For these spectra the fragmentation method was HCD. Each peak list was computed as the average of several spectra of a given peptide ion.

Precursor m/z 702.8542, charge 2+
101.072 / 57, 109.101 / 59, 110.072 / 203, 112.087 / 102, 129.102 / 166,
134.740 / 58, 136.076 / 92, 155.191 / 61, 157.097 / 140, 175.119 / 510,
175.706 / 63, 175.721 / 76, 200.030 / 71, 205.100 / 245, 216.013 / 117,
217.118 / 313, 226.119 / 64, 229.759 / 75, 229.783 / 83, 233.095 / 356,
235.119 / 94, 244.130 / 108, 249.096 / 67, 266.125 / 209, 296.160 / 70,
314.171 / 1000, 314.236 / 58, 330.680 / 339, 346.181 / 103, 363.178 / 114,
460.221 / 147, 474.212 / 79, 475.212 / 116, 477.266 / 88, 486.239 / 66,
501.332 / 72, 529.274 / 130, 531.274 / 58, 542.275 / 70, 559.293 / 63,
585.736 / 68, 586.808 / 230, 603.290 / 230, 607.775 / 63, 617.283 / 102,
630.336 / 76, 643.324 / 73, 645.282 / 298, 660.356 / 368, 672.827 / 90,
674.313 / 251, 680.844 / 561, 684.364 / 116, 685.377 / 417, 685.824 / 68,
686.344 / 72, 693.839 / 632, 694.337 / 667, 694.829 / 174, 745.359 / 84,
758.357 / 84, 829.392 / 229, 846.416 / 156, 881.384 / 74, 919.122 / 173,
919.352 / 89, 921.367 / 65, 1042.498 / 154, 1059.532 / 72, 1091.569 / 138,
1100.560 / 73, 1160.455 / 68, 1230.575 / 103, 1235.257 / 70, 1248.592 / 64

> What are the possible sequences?
TMLNVADNSGARR
P(correct): 99%

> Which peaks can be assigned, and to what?
175.119 (y1), 660.356 (y6), 330.680 (y6++), 846.416 (y8), 1059.532 (y10), 586.808 (y11++), 233.095 (b2), 346.181 (b3), 460.221 (b4), 559.293 (b5), 630.336 (b6), 745.359 (b7), 1230.575 (b12), 643.324 (y6-NH3), 758.357 (y7-NH3), 829.392 (y8-NH3), 1042.498 (y10-NH3), 542.275 (b5-NH3), 205.100 (a2), 693.839 (parent-H2O++), 694.337 (parent-NH3++), 112.087 (Imm-R-NH3), 694.829 (parent-NH3++ M+1)

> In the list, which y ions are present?
y1, y6, y8, y10 and y11.

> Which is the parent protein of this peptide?
Large ribosomal subunit protein uL14 (rplN, P0ADY3), residues 6 to 18.

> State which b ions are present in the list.
b2, b3, b4, b5, b6, b7 and b12.